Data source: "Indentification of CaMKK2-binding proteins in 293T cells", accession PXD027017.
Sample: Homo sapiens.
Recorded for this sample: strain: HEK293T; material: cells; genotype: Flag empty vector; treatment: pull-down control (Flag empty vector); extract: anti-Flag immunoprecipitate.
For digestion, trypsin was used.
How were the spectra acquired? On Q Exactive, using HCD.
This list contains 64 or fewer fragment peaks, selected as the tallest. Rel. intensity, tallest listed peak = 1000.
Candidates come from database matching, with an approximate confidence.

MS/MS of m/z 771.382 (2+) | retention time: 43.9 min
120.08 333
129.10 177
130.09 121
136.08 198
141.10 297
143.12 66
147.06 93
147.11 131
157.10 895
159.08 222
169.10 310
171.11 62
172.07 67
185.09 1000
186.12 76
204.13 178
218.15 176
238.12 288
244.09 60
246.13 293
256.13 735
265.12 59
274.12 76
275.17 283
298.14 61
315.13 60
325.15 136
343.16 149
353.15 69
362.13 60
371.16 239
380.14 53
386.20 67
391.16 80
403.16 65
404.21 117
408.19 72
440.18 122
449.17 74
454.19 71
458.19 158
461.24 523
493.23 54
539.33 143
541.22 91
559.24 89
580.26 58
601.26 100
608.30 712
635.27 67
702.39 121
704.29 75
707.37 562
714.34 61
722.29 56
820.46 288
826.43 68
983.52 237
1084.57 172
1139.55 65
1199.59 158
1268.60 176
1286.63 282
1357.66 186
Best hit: SPASDTYIVFGE[Carbamidomethyl]AK (70%); alternatively something else (30%)
Labelled peaks:
120.08 333 imm. F
129.10 177 y1-H2O
130.09 121 y1-NH3
136.08 198 imm. Y
141.10 297 internal PA-CO
143.12 66 none
147.06 93 none
147.11 131 y1
157.10 895 a2
159.08 222 internal AS
169.10 310 internal PA
171.11 62 none
172.07 67 none
185.09 1000 b2
186.12 76 none
204.13 178 none
218.15 176 y2
238.12 288 b3-H2O
244.09 60 internal GE[Carbamidomethyl]
246.13 293 none
256.13 735 b3
265.12 59 internal TY
274.12 76 none
275.17 283 none
298.14 61 none
315.13 60 internal GE[Carbamidomethyl]A
325.15 136 b4-H2O
343.16 149 b4
353.15 69 none
362.13 60 internal DTY-H2O
371.16 239 internal PASD
380.14 53 internal DTY
386.20 67 y3-H2O
391.16 80 internal FGE[Carbamidomethyl]
403.16 65 none
404.21 117 y3
408.19 72 none
440.18 122 b5-H2O
449.17 74 none
454.19 71 none
458.19 158 b5
461.24 523 y4
493.23 54 internal DTYI
539.33 143 none
541.22 91 b6-H2O
559.24 89 b6
580.26 58 none
601.26 100 none
608.30 712 y5
635.27 67 internal PASDTY
702.39 121 none
704.29 75 b7-H2O
707.37 562 y6
714.34 61 none
722.29 56 b7
820.46 288 y7
826.43 68 none
983.52 237 y8
1084.57 172 y9
1139.55 65 none
1199.59 158 y10
1268.60 176 none
1286.63 282 y11
1357.66 186 y12